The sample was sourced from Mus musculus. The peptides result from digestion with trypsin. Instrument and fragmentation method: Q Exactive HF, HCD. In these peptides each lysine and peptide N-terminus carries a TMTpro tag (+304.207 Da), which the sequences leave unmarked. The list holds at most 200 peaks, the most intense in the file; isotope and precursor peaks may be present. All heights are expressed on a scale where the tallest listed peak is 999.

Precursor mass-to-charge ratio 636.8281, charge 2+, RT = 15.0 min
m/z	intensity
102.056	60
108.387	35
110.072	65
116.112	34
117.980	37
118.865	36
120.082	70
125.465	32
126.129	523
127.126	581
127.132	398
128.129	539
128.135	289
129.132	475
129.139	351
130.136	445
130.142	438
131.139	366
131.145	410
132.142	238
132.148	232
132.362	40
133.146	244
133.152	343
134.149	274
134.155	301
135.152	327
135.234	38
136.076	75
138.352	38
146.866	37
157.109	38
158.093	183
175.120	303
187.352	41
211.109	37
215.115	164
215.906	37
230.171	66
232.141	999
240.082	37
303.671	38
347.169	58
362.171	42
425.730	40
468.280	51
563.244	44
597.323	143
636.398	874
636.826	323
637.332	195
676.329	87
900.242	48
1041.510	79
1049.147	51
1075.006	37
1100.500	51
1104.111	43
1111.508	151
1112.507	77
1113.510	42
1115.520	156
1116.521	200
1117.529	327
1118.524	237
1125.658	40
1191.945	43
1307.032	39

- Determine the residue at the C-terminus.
  Arginine [R].

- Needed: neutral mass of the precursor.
  With 1.00728 as the proton mass, (m/z − 1.00728) × 2 = 1271.642 Da.

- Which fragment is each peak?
    175.120 y(1)
  232.141 y(2)
  347.169 y(3)
  563.244 y(5)
  676.329 y(6)
  468.280 b(1)
  597.323 b(2)
  1041.510 b(6)
  157.109 y(1)-H2O
  158.093 y(1)-NH3
  215.115 y(2)-NH3
  636.826 precursor²⁺
  102.056 imm. E
  136.076 imm. Y
  126.129 tag reporter
  127.126 tag reporter
  127.132 tag reporter
  128.129 tag reporter
  128.135 tag reporter
  129.132 tag reporter
  129.139 tag reporter
  130.136 tag reporter
  130.142 tag reporter
  131.139 tag reporter
  131.145 tag reporter
  132.142 tag reporter
  132.148 tag reporter
  133.146 tag reporter
  133.152 tag reporter
  134.149 tag reporter
  134.155 tag reporter
  135.152 tag reporter
  637.332 precursor²⁺+i

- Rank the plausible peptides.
  YELSEDGR - 99%

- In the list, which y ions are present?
  y1, y2, y3, y5 and y6.